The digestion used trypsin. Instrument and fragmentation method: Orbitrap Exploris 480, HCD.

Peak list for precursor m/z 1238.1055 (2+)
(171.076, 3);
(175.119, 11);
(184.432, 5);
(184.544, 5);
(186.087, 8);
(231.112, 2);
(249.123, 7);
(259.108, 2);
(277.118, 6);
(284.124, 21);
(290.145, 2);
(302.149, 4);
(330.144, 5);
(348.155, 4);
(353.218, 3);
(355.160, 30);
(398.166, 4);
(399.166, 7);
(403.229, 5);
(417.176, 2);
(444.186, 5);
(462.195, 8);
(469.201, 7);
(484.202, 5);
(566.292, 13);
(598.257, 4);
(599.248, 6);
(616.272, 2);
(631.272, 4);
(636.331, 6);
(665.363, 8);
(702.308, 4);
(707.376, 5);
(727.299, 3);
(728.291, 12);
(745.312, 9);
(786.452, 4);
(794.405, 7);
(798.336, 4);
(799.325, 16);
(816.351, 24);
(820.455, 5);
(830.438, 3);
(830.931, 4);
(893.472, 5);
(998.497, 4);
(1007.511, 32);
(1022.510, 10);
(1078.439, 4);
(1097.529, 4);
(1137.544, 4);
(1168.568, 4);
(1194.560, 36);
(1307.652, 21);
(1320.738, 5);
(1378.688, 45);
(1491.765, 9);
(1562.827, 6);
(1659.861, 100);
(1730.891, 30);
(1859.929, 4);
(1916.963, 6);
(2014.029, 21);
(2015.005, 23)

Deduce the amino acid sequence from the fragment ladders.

Precursor: m/z 1238.1055; charge: 2+; neutral mass: 2474.196 Da.

y-ion ladder, read starting at the C-terminus, from H2O plus a proton (19.018):
y1 175.119: +156.101 = R
y2 290.145: +115.026 = D
y3 403.229: +113.084 = L/I
y4 566.292: +163.063 = Y
y5 665.363: +99.071 = V
y6 794.405: +129.042 = E
y7 893.472: +99.067 = V
y8 1022.510: +129.038 = E
y9 1137.544: +115.034 = D
y10 1194.560: +57.016 = G
y11 1307.652: +113.092 = L/I
y12 1378.688: +71.036 = A
y13 1491.765: +113.077 = L/I
y15 1659.861: +168.096 = a gap, perhaps A + P
y16 1730.891: +71.030 = A
y17 1859.929: +129.038 = E
y18 1916.963: +57.034 = G
y19 2014.029: +97.066 = P
Delta mass, final y ion to intact peptide (MH+): 461.17 = residues not identified by this step

Starting from a proton (1.007), the b series reads from the N-terminus:
b2 277.118: +276.111 = a gap, perhaps E + F
b3 348.155: +71.037 = A
b4 462.195: +114.040 = N
b6 616.272: +154.077 = a gap, perhaps G + P
b7 745.312: +129.040 = E
b8 816.351: +71.039 = A
b? 1097.529: +281.178 = residues not identified by this step
b? 1168.568: +71.039 = A

These steps get as far as {276.111}ANPGEA{168.096}LALGDEVEVYLDR, leaving the gaps open. L stands for leucine or isoleucine, which have the same mass.

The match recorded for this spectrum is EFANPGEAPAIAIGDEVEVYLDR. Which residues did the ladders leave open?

Gap 276.111 -> EF (276.111)
Gap 168.096 -> PA (168.090)
Whole peptide: calculated 2474.197 Da, measured 2474.196.

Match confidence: very high
Peak labels:
175.119,y1
186.087,int. AN
249.123,a2
259.108,b2-H2O
277.118,b2
284.124,int. PGE
290.145,y2
330.144,b3-H2O
348.155,b3
353.218,int. APAI
355.160,int. PGEA
398.166,int. NPGE
403.229,y3
444.186,b4-H2O
462.195,b4
566.292,y4
598.257,b6-H2O
599.248,b6-NH3
616.272,b6
665.363,y5
727.299,b7-H2O
728.291,b7-NH3
745.312,b7
794.405,y6
798.336,b8-H2O
799.325,b8-NH3
816.351,b8
830.438,y15^2+
893.472,y7
998.497,y19-H2O^2+
1007.511,y19^2+
1022.510,y8
1097.529,b11
1137.544,y9
1168.568,b12
1194.560,y10
1307.652,y11
1378.688,y12
1491.765,y13
1659.861,y15
1730.891,y16
1859.929,y17
1916.963,y18
2014.029,y19